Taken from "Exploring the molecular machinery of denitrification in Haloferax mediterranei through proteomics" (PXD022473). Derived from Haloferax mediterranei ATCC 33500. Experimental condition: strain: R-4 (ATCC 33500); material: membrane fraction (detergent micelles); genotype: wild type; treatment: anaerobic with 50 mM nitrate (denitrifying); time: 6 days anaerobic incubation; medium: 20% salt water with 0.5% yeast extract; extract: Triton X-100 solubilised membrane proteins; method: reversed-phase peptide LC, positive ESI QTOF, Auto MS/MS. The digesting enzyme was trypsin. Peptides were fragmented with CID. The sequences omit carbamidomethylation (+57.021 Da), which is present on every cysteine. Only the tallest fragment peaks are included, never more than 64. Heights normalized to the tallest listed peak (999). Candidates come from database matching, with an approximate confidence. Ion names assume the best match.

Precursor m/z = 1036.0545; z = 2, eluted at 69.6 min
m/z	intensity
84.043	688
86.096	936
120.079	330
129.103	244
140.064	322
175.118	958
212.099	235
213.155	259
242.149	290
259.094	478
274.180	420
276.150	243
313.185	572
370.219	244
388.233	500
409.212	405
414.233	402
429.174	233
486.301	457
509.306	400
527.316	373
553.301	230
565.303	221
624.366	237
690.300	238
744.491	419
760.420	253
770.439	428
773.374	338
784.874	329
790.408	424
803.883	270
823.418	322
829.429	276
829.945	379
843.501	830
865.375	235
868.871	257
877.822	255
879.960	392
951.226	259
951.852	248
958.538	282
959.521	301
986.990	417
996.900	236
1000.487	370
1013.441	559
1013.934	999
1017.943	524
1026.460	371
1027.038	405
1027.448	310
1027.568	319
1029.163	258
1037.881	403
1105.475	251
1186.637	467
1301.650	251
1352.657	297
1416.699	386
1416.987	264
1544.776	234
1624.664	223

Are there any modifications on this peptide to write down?
No modification to report.

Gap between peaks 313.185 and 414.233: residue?
Peak-to-peak difference 101.048; matches threonine (T), residue mass 101.048.

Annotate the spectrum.
175.118 is y1 +R, 388.233 is y3 +NV, 843.501 is y7, 958.538 is y8 +D, 1186.637 is y10 +DI, 1301.650 is y11 +D, 1416.699 is y12 +D, 1544.776 is y13 +K, 829.429 is y14^2 +L, 879.960 is y15^2 +T, 313.185 is b3 +AIQ, 414.233 is b4 +T, 527.316 is b5 +L, 770.439 is b7 +KD, 1000.487 is b9 +DD, 370.219 is y3-18, 509.306 is b5-18, 1027.038 is p-18^2, 84.043 is Imm-Q-17, 86.096 is Imm-L/I

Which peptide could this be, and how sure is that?
1) AIQTLKDDDIDTQLINVR: high, 99%